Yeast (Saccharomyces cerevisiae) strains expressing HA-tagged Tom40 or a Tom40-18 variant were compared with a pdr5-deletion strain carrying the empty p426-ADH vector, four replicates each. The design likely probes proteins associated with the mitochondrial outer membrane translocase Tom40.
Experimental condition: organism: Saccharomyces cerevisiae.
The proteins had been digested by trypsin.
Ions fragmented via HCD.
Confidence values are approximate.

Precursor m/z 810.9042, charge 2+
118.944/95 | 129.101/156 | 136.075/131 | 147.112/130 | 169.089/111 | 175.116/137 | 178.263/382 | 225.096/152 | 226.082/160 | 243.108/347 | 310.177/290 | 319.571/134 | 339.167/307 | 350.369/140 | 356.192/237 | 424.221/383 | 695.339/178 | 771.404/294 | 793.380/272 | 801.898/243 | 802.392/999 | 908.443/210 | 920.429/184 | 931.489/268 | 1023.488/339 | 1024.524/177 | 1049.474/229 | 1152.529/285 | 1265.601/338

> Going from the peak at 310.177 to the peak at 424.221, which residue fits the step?
Gap: 114.044 | Match: asparagine (N) | Residue mass: 114.043

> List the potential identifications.
QNLLEDHSFINYK
ID confidence: 0.99

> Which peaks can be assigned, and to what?
147.112,y1 +K
310.177,y2 +Y
424.221,y3 +N
771.404,y6 +SFI
1023.488,y8 +DH
1152.529,y9 +E
1265.601,y10 +L
243.108,b2 +QN
356.192,b3 +L
129.101,y1-H2O
225.096,b2-H2O
226.082,b2-NH3
339.167,b3-NH3
695.339,b6-H2O
801.898,precursor-H2O++
802.392,precursor-NH3++
136.075,imm Y

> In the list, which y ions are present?
y1, y2, y3, y6, y8, y9 and y10.

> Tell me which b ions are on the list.
b2 and b3.